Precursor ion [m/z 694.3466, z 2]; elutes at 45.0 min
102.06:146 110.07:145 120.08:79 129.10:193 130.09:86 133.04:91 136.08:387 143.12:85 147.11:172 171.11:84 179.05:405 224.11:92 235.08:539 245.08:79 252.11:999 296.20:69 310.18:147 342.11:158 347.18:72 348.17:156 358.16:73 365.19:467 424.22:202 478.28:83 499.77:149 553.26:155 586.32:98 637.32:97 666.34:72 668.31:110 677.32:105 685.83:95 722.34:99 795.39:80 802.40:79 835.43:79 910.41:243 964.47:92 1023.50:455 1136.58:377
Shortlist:
1) NHLIDEIENYK [very strong, 99%]
Modifications: none | Theoretical neutral mass: 1386.6779 Da | Cleavages seen: 10 of 10 | Protein match: Major antigen-like (LOC116302482, A0A6P8ILJ0) | Location: 1384-1394 | Observed mass: 1386.679 Da | Residues whose order the peaks leave open: none
Fragment ions:
ion	m/z
imm(E)	102.06
imm(H)	110.07
y1-H2O	129.10
y1-NH3	130.09
imm(Y)	136.08
y1	147.11
a2	224.11
b2-NH3	235.08
internal DE	245.08
b2	252.11
y2	310.18
b3-H2O	347.18
b3-NH3	348.17
internal IDE	358.16
b3	365.19
y3	424.22
b4	478.28
y4	553.26
y10^2	637.32
y5	666.34
parent-NH3^2	685.83
b6	722.34
y6	795.39
b7	835.43
y7	910.41
b8	964.47
y8	1023.50
y9	1136.58

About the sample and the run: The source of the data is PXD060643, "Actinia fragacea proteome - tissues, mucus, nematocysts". The sample was obtained from Actinia fragacea. The protease used was trypsin. Analysis was carried out on Q Exactive HF.